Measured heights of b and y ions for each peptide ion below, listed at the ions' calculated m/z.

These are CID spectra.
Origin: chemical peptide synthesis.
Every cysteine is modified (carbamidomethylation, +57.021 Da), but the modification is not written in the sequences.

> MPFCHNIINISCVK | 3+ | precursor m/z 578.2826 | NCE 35
- 229.101/19 (b(2))
- 246.181/14 (y(2))
- 247.126/9 (y(4)^2+)
- 337.133/11 (b(5)^2+)
- 360.689/32 (y(6)^2+)
- 376.169/29 (b(3))
- 394.154/160 (b(6)^2+)
- 406.212/28 (y(3))
- 417.231/53 (y(7)^2+)
- 450.696/679 (b(7)^2+)
- 473.773/31 (y(8)^2+)
- 493.244/536 (y(4))
- 507.238/407 (b(8)^2+)
- 530.795/20 (y(9)^2+)
- 536.200/22 (b(4))
- 564.260/156 (b(9)^2+)
- 599.324/50 (y(10)^2+)
- 606.328/164 (y(5))
- 620.802/93 (b(10)^2+)
- 664.318/26 (b(11)^2+)
- 673.258/43 (b(5))
- 679.339/48 (y(11)^2+)
- 720.371/999 (y(6))
- 744.333/23 (b(12)^2+)
- 752.874/183 (y(12)^2+)
- 787.301/60 (b(6))
- 793.867/30 (b(13)^2+)
- 801.400/700 (y(13)^2+)
- 833.455/488 (y(7))
- 900.385/143 (b(7))
- 946.539/45 (y(8))
- 1013.470/56 (b(8))
- 1060.582/7 (y(9))
- 1127.512/3 (b(9))
- 1240.597/6 (b(10))

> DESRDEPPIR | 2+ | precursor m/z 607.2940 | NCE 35
- 175.119/18 (y(1))
- 245.077/13 (b(2))
- 288.203/4 (y(2))
- 302.122/1 (b(5)^2+)
- 306.179/1 (y(5)^2+)
- 332.109/5 (b(3))
- 366.643/3 (b(6)^2+)
- 385.256/16 (y(3))
- 415.170/17 (b(7)^2+)
- 441.743/7 (y(7)^2+)
- 463.696/24 (b(8)^2+)
- 482.309/999 (y(4))
- 485.259/785 (y(8)^2+)
- 488.210/206 (b(4))
- 520.238/9 (b(9)^2+)
- 549.781/650 (y(9)^2+)
- 603.237/19 (b(5))
- 611.351/41 (y(5))
- 726.378/51 (y(6))
- 732.279/549 (b(6))
- 829.332/26 (b(7))
- 882.479/1 (y(7))
- 926.385/3 (b(8))
- 969.511/1 (y(8))
- 1039.469/83 (b(9))
- 1098.554/1 (y(9))

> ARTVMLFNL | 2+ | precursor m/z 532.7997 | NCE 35
- 228.146/56 (b(2))
- 246.145/321 (y(2))
- 280.155/4 (b(5)^2+)
- 329.193/10 (b(3))
- 336.697/9 (b(6)^2+)
- 393.213/460 (y(3))
- 410.231/135 (b(7)^2+)
- 428.262/121 (b(4))
- 467.252/999 (b(8)^2+)
- 497.281/9 (y(8)^2+)
- 506.297/226 (y(4))
- 559.302/313 (b(5))
- 637.338/89 (y(5))
- 672.386/738 (b(6))
- 736.406/10 (y(6))
- 819.455/722 (b(7))
- 837.454/110 (y(7))
- 933.497/195 (b(8))
- 993.555/1 (y(8))